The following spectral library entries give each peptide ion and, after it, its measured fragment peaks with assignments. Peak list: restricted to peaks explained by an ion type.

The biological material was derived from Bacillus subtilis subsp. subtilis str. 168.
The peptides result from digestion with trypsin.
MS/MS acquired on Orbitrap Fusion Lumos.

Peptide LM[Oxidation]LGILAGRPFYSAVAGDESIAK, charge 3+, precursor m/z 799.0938
197.128 ... 6 "b2-CH4SO+"
218.150 ... 13 "y2+"
261.127 ... 55 "b2+"
374.211 ... 14 "b3+"
431.232 ... 17 "b4+"
480.317 ... 6 "b5-CH4SO+"
516.322 ... 12 "a5+"
544.316 ... 16 "b5+"
547.309 ... 9 "y5+"
657.400 ... 8 "b6+"
719.357 ... 37 "y7+"
744.905 ... 7 "b14-H2O++"
753.909 ... 8 "b14++"
777.763 ... 13 "prec-CH4SO+++"
790.394 ... 43 "y8+"
803.444 ... 20 "b15++"
834.423 ... 24 "y16++"
834.924 ... 28 "y16++ isotope"
838.963 ... 15 "b16++"
839.465 ... 20 "b16++ isotope"
869.942 ... 39 "y17++"
889.461 ... 16 "y9+"
926.483 ... 60 "y18++"
941.560 ... 8 "b9+"
983.025 ... 20 "y19++"
1011.536 ... 53 "y20++"
1047.531 ... 6 "y11+"
1068.078 ... 100 "y21++"
Assignment confidence: very high